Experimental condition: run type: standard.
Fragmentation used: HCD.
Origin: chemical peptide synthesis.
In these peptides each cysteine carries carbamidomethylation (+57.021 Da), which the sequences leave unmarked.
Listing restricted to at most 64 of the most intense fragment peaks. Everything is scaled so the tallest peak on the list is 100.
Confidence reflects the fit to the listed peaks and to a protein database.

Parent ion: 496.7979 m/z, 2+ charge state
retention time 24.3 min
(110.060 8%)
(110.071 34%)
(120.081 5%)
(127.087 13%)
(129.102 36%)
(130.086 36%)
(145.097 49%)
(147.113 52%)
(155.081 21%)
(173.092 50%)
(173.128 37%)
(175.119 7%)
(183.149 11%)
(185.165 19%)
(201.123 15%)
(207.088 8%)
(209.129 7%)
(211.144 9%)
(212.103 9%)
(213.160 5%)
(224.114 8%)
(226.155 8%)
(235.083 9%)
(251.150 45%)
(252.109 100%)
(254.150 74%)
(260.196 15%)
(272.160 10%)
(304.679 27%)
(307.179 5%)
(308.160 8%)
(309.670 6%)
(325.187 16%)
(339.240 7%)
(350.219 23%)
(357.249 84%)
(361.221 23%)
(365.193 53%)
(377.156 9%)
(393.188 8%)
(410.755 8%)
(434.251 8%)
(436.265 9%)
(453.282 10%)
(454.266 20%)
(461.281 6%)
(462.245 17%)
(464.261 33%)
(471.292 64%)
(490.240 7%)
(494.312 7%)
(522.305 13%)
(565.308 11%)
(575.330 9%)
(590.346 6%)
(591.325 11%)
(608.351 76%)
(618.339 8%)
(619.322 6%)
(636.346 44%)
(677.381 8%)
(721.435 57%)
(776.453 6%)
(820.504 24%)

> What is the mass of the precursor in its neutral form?
In daltons, 991.581, from (m/z − 1.00728) × 2.

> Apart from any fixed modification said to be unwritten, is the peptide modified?
No, none to report.

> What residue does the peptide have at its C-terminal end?
Lysine, symbol K.

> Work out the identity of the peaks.
y1 +K at 147.113, y2 +L at 260.196, y3 +P at 357.249, y4 +N at 471.292, y5 +H at 608.351, y5 2+ at 304.679, y6 +I at 721.435, y6 2+ at 361.221, y7 +V at 820.504, y7 2+ at 410.755, y8 2+ +T at 461.281, b2 +AT at 173.092, b3 +V at 272.160, b5 +IH at 522.305, b6 +N at 636.346, y1-H2O at 129.102, y1-NH3 at 130.086, y3-H2O at 339.240, y4-H2O at 453.282, y4-NH3 at 454.266, y5-NH3 at 591.325, b2-H2O at 155.081, b3-H2O at 254.150, b6-H2O at 618.339, b6-NH3 at 619.322, b6-H2O 2+ at 309.670, a2 at 145.097, a5 at 494.312, TV-CO internal at 173.128, PL-CO internal at 183.149, VI-CO internal at 185.165, TV internal at 201.123, PL internal at 211.144, NP internal at 212.103, VI internal at 213.160, HN-CO internal at 224.114, IH internal at 251.150, HN internal at 252.109, NPL internal at 325.187, VIH internal at 350.219, IHN internal at 365.193, IHNP internal at 462.245, VIHN internal at 464.261, immonium H at 110.071

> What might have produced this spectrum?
{"ATVIHNPLK": 0.99}